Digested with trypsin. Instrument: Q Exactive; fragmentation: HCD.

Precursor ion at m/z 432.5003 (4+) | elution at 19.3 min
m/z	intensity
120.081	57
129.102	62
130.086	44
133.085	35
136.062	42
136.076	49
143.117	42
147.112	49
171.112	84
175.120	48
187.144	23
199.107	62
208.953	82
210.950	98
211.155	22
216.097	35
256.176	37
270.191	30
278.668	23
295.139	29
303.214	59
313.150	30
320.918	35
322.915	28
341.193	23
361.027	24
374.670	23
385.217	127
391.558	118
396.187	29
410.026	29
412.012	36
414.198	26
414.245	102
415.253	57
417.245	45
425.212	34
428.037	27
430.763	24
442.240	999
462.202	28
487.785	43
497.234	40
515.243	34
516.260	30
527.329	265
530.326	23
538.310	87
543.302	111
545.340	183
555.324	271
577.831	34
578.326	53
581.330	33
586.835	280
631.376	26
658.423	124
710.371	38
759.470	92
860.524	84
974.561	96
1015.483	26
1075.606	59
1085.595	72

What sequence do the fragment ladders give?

For precursor m/z 432.5003 and charge 4+: neutral mass 1725.972 Da.

y-ion ladder, read starting at the C-terminus, from H2O plus a proton (19.018):
y1 147.112: +128.094 = K
y2 303.214: +156.102 = R
y4 545.340: +242.126 = possibly E + L/I, or K + N (order not shown)
y5 658.423: +113.083 = L/I
y6 759.470: +101.047 = T
y7 860.524: +101.054 = T
y8 974.561: +114.037 = N
y9 1075.606: +101.045 = T
Step from the final y ion to the whole peptide (MH+): 651.37 = a stretch of undetermined residues

b fragments, read from the N-terminus, starting with one proton (1.007):
b2 256.176: +255.169 = possibly R + V (order not shown)
b3 385.217: +129.041 = E
b4 442.240: +57.023 = G
b5 555.324: +113.084 = L/I

Between the cleavages of b 555.324 and y 1075.606, by the precursor mass: 97.06 = P

Partial sequence: {255.169}EGLPTNTTL{242.126}RK. I and L are not distinguished.

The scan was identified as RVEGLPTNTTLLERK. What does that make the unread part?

RV weighs 255.170, for the gap of 255.169.
LE weighs 242.127, for the gap of 242.126.
Total: 1725.974 Da calculated, 1725.972 Da from the precursor.

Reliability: confident, 99%
Fragment annotation:
  120.081 b2-17^2+
  129.102 y1-18
  130.086 y1-17
  143.117 int. GL-28
  147.112 y1
  171.112 int. GL
  199.107 int. PT
  216.097 int. TN
  256.176 b2
  295.139 int. PTN-18
  303.214 y2
  313.150 int. PTN
  385.217 b3
  391.558 y10^3+
  414.198 int. PTNT
  414.245 y3-18
  425.212 b4-17
  430.763 y7^2+
  442.240 b4
  487.785 y8^2+
  515.243 int. PTNTT
  527.329 y4-18
  538.310 y9^2+
  545.340 y4
  555.324 b5
  577.831 y10-18^2+
  578.326 y10-17^2+
  586.835 y10^2+
  658.423 y5
  759.470 y6
  860.524 y7
  974.561 y8
  1075.606 y9